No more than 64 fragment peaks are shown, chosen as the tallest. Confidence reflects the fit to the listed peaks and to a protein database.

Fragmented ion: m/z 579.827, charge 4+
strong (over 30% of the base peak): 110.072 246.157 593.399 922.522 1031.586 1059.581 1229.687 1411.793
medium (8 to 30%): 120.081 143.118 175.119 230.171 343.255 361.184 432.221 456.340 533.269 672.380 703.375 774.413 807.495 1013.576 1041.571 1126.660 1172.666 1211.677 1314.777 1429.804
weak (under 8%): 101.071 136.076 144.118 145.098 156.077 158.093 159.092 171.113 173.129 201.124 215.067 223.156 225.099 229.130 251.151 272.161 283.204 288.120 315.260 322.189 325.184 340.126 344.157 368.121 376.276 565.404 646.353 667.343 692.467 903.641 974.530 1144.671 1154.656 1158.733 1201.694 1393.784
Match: [+229.1629]-ILHVDN[+0.9840]HIGISIAGLTADAR
Assignment confidence: firm, 99%
Chemical formula: C99[13C]4H171N28[15N]O31
Theoretical neutral mass: 2315.2800 Da
Share of listed intensity explained: 84%
Stretches of unproven order: none
Ions assigned: b7 1059.581 | y2 246.157 | b9 1229.687 | a7 1031.586 | imm H 110.072 | b11-H2O 1411.793 | b3 593.399 | b6 922.522 | y5 533.269 | y7 703.375 | b2 456.340 | b7-H2O 1041.571 | y8 774.413 | b5 807.495 | whole tag 230.171 | y1 175.119 | b1 343.255 | b11 1429.804 | b8 1172.666 | y4 432.221 | int(IG-CO) 143.118 | y3 361.184 | b9-H2O 1211.677 | b4 692.467 | y1-NH3 158.093 | int(IS-CO) 173.129 | a8 1144.671 | y2-NH3 229.130 | a1 315.260 | int(DN[+0.9840]H) 368.121 | b8-H2O 1154.656 | y6 646.353 | int(LH) 251.151 | int(TAD) 288.120 | int(IG) 171.113 | int(IS) 201.124 | a9 1201.694 | y10 974.530 | y3-NH3 344.157 | int(SIA) 272.161 | a3 565.404 | int(LH-CO) 223.156

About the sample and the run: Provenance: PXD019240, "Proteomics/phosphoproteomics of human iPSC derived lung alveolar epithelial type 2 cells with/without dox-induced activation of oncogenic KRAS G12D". Sample from Homo sapiens. Experimental condition: strain: iPSC line with NKX2-1 GFP and SFTPC tdTomato reporters; material: iPSC-derived alveolar epithelial type 2 cells; genotype: doxycycline-inducible KRAS G12D in AAVS1; extract: whole proteome; tmt mix: doxycycline vs vehicle. Digestion protease: trypsin. Instrument: Q Exactive HF-X. These are deconvoluted peaks, so an ion of higher charge, the precursor included, can appear at its 1+ m/z.